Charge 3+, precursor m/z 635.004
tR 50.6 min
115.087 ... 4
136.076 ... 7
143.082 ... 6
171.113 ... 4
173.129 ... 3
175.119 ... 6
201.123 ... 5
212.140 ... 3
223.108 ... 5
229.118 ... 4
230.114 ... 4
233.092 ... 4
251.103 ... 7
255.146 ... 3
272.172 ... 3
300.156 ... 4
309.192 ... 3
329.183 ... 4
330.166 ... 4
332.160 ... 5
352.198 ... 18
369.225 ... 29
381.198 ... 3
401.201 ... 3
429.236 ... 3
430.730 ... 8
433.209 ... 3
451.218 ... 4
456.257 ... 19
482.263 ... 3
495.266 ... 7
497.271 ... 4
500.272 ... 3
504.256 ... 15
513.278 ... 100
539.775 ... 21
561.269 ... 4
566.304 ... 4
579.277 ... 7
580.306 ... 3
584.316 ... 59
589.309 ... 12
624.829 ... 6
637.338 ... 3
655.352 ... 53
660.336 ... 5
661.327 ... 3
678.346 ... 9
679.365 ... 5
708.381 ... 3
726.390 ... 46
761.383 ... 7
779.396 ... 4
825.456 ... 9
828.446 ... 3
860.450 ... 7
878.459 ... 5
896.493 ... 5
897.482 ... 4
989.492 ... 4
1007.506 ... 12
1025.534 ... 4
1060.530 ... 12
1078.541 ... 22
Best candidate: YSVTQVTVEAVAAAGSPPR - 99%
Modifications: none | Theoretical neutral mass: 1901.9847 Da | Share of listed intensity explained: 85% | Bonds covered: 16 of 18 | Organism: Homo sapiens | Neutral mass: 1901.990 Da
Matched peaks:
int. AA-CO	115.09
imm. Y	136.08
int. AA	143.08
int. AV	171.11
int. VT-CO	173.13
y1	175.12
int. VT	201.12
a2	223.11
int. VE	229.12
int. TQ	230.11
b2-H2O	233.09
b2	251.10
y2-NH3	255.15
y2	272.17
int. VEA	300.16
int. VTQ	329.18
int. TVE	330.17
b3-H2O	332.16
y3-NH3	352.20
y3	369.23
int. TVEA	401.20
int. VTVE	429.24
b4-H2O	433.21
b4	451.22
y4	456.26
y5-H2O	495.27
y5	513.28
b5-H2O	561.27
y6-H2O	566.30
b5	579.28
y6	584.32
y7-H2O	637.34
y7	655.35
b6-H2O	660.34
b6	678.35
y8-H2O	708.38
y8	726.39
b7-H2O	761.38
b7	779.40
y9	825.46
b8-H2O	860.45
b8	878.46
y10	896.49
b9-H2O	989.49
b9	1007.51
y11	1025.53
b10-H2O	1060.53
b10	1078.54

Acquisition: Sample from Homo sapiens. For digestion, trypsin was used. How were the ions fragmented? By HCD.